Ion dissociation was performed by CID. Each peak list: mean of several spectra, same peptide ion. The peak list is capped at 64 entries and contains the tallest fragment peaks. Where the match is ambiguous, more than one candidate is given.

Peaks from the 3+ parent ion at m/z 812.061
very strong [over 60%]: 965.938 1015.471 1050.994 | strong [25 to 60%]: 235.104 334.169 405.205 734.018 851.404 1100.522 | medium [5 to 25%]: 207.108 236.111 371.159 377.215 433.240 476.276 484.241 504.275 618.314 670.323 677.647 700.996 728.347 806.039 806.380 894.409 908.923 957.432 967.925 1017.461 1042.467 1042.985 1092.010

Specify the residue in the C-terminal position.
That is histidine (H).

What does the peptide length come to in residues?
Its length is 21 residues.

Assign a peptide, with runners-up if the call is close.
AYVAVNDSGWHQLVSHWLNTH
Estimated probability: 99%

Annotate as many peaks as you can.
207.108  a2
235.104  b2
236.111  b2 M+1
334.169  b3
371.159  y3
377.215  a4
405.205  b4
433.240  internal-YVAV
476.276  a5
484.241  y4
504.275  b5
618.314  b6
670.323  y5
700.996  y18 3+
734.018  y19 3+
806.039  parent-H2O 3+
806.380  parent-NH3 3+
851.404  y14 2+
894.409  y7
908.923  y15 2+
957.432  y16-NH3 2+
965.938  y16 2+
1015.471  y17 2+
1042.467  y18-NH3 2+
1042.985  y18-NH3 2+ M+1
1050.994  y18 2+
1092.010  y19-NH3 2+
1100.522  y19 2+